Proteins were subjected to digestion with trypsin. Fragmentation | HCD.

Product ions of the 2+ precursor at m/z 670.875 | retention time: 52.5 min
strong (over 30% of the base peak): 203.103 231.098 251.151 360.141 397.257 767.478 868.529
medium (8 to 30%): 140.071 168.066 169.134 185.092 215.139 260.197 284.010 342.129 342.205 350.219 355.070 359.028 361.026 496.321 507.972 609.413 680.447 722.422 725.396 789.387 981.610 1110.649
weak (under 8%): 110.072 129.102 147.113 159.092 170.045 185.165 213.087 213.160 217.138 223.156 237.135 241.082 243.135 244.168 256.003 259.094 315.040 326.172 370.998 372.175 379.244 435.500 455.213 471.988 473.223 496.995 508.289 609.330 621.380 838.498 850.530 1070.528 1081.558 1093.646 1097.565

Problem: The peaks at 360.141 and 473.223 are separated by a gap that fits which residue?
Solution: The separation is 113.082, consistent with leucine or isoleucine (L/I) at residue mass 113.084.

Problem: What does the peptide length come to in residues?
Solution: A total of 12 residues.

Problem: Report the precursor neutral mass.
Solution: From (m/z − 1.00728) × 2 we get 1339.735 Da.

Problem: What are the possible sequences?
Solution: TEELTSALVHLK
Reliability: 99%

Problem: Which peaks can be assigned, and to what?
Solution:
y1 +K: 147.11
y2 +L: 260.20
y3 +H: 397.26
y4 +V: 496.32
y5 +L: 609.41
y6 +A: 680.45
y7 +S: 767.48
y8 +T: 868.53
y9 +L: 981.61
y10 +E: 1110.65
b2 +TE: 231.10
b3 +E: 360.14
b4 +L: 473.22
b10: 1081.56
y1-H2O: 129.10
y3-H2O: 379.24
b2-H2O: 213.09
b3-H2O: 342.13
b4-H2O: 455.21
a2: 203.10
int. LV-CO: 185.17
int. LV: 213.16
int. LT: 215.14
int. HL-CO: 223.16
int. VH: 237.14
int. EE-H2O: 241.08
int. EL: 243.14
int. HL: 251.15
int. EE: 259.09
int. LVH: 350.22
int. EEL: 372.18
imm(H): 110.07

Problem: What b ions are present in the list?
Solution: b2, b3, b4 and b10.

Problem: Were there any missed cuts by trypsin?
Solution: Count: 0.

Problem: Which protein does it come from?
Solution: Sodium/bile acid cotransporter 7 (SLC10A7, Q0GE19), residues 60 to 71.

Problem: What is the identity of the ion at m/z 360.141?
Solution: m/z 360.141 = b3; the first 3 residues (TEE), charge 1+.